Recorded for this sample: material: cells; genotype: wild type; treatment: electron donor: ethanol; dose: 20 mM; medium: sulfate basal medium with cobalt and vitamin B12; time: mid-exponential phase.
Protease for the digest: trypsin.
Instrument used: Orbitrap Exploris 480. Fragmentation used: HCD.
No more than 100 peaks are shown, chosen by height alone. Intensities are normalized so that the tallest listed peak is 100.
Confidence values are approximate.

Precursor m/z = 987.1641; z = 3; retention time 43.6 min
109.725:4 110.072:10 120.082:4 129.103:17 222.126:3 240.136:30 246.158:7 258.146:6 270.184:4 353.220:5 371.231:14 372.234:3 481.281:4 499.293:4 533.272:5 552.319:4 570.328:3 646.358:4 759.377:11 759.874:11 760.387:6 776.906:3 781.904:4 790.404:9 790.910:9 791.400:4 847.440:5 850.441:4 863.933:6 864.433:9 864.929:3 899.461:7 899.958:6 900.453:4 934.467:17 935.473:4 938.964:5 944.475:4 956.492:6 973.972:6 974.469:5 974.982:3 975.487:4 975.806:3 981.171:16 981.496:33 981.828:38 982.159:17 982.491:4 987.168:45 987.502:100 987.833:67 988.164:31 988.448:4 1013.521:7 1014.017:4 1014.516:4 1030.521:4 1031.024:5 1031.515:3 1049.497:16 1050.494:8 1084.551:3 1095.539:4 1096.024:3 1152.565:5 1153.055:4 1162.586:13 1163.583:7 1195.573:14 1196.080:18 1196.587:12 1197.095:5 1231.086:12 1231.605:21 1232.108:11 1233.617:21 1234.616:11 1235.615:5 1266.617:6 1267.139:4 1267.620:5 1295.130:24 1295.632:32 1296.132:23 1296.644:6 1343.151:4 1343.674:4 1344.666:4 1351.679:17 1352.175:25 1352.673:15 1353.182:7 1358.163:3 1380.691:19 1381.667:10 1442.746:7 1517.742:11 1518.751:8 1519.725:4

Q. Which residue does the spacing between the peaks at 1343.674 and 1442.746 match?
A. The observed gap, 99.072, agrees with the residue mass of valine (V), 99.068.

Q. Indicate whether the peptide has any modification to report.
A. No reportable modification.

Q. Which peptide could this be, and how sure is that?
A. EKLGAASNELAQMVHFALDSSNLSAEAR
Reliability: firm

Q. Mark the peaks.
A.
987.50	prec+++ isotope
987.83	prec+++ 2nd isotope
987.17	prec+++
981.83	prec-NH3+++ isotope
981.50	prec-NH3+++
1295.63	y25++ isotope
988.16	prec+++ 3rd isotope
240.14	b2-H2O
1352.18	y26++ isotope
1295.13	y25++
1296.13	y25++ 2nd isotope
1233.62	y12
1380.69	y13
1196.08	y22++ isotope
1351.68	y26++
934.47	y9
982.16	prec-NH3+++ 2nd isotope
981.17	prec-H2O+++
1049.50	y10
1352.67	y26++ 2nd isotope
1195.57	y22++
371.23	b3
1162.59	y11
1196.59	y22++ 2nd isotope
1231.09	y23++
759.38	y14++
1234.62	y12 isotope
1517.74	y14
759.87	y14++ isotope
110.07	Imm-H
864.43	b16++ isotope
790.40	b15++
790.91	b15++ isotope
1050.49	y10 isotope
1518.75	y14 isotope
1163.58	y11 isotope
246.16	y2
899.46	b17++
1442.75	b14
1353.18	y26++ 3rd isotope
1013.52	b10
973.97	y18++
258.15	b2
863.93	b16++
1296.64	y25++ 3rd isotope
1266.62	y24++
899.96	b17++ isotope
533.27	y5
1235.62	y12 2nd isotope
353.22	b3-H2O
1031.02	y19++ isotope
1197.10	y22++ 3rd isotope
847.44	y8
974.47	y18++ isotope
935.47	y9 isotope
1343.67	b13
120.08	Imm-F
781.90	b15-NH3++
1343.15	y26-NH3++
982.49	prec-NH3+++ 3rd isotope
1030.52	y19++
646.36	y6
499.29	b5
552.32	b6-H2O
1014.52	b10 isotope
900.45	b17++ 2nd isotope
1344.67	b13 isotope
481.28	b5-H2O
570.33	b6
864.93	b16++ 2nd isotope
372.23	b3 isotope